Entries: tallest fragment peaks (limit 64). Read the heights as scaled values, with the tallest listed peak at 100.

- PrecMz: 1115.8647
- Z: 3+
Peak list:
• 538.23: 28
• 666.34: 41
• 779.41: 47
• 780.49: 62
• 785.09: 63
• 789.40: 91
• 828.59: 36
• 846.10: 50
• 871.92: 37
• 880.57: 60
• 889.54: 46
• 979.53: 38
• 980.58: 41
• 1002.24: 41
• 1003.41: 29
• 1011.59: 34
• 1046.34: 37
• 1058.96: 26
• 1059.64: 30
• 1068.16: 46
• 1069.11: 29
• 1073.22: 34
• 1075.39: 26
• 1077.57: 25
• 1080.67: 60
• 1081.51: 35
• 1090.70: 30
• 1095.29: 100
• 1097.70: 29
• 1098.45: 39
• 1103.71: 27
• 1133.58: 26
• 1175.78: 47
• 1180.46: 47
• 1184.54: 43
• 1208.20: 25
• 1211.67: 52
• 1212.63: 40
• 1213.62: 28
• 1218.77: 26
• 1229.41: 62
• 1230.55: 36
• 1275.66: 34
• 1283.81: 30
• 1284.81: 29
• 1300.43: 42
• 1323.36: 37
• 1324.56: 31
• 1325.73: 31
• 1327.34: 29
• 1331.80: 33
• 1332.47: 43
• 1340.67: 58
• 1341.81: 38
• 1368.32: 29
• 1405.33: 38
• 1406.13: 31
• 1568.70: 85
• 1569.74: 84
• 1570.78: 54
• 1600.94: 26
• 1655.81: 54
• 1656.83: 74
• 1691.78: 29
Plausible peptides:
* TEDGHEEQFQVNYLSPFLMTSLLQDYLK - 90%
Molecular formula: C151H225N35O49S
Monoisotopic mass: 3344.5911 Da
Cleavages seen: 12 of 27
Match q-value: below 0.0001
Order not shown by the fragments: T1-Q10, N12-Y13, P16-F17, S21-L22, D25-K28
Assigned peaks:
| m/z | ion |
|---|---|
| 789.40 | b13++ |
| 1568.70 | y13 |
| 1569.74 | y13 isotope |
| 785.09 | y13++ |
| 1080.67 | y9 |
| 1340.67 | b23++ |
| 1655.81 | y14 |
| 1211.67 | y10 |
| 846.10 | b14++ |
| 779.41 | y6 |
| 1068.16 | b18++ |
| 889.54 | b15++ |
| 1300.43 | b11 |
| 666.34 | y5 |
| 1212.63 | y10 isotope |
| 979.53 | y8 |
| 828.59 | y14++ |
| 1081.51 | y9 isotope |
| 1011.59 | b17++ |
| 1073.22 | y18++ |
| 538.23 | y4 |
| 1058.96 | b18-H2O++ |
| 1133.58 | b19++ |
| 1218.77 | b21-H2O++ |

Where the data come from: Species sampled: Magallana gigas. Experimental condition: material: gill mitochondria; extract: phosphoprotein-enriched mitochondrial proteins. The peptides come from proteins digested with trypsin. Fragment tolerance: 0.5 m/z.